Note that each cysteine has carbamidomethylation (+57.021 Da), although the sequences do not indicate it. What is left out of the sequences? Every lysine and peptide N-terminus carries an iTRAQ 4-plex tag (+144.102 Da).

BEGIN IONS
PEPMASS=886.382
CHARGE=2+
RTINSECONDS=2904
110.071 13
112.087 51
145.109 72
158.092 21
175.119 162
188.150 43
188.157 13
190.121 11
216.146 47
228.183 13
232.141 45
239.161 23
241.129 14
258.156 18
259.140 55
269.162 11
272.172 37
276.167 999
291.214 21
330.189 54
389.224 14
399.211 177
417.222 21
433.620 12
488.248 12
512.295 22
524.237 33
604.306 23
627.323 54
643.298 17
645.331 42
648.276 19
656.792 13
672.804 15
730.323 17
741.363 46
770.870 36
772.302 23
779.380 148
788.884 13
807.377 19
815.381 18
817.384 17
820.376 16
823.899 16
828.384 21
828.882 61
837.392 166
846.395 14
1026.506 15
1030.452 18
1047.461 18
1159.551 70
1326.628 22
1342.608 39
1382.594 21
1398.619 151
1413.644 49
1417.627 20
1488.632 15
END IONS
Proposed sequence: ANS[Phospho]LDNERCPDTR
Reliability: very strong
Competing matches: none in contention
Explained intensity: 69%
Cleavages seen: 7 of 12
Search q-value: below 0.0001
Species: Mus musculus
Order taken from the database: S3-D5, N6-R8, P10-D11
Fragment annotation: 112.087 (immonium R-NH3), 145.109 (cleaved tag), 158.092 (y1-NH3+), 175.119 (y1+), 188.150 (a1+), 216.146 (b1+), 258.156 (y2-H2O+), 259.140 (y2-NH3+), 276.167 (y2+), 330.189 (b2+), 399.211 (b3-H3PO4+), 488.248 (y4+), 512.295 (b4-H3PO4+), 524.237 (y8++), 627.323 (b5-H3PO4+), 648.276 (y5+), 672.804 (y11-H3PO4++), 741.363 (b6-H3PO4+), 837.392 (precursor-H3PO4++), 1026.506 (b8-H3PO4+), 1047.461 (y8+), 1398.619 (b11-H3PO4+)

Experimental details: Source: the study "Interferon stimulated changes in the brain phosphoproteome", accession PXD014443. Sample: Mus musculus. The sample: material: primary astrocytes; extract: singly phosphorylated peptides; fraction: 2. Digested with trypsin. Acquisition instrument: Q Exactive.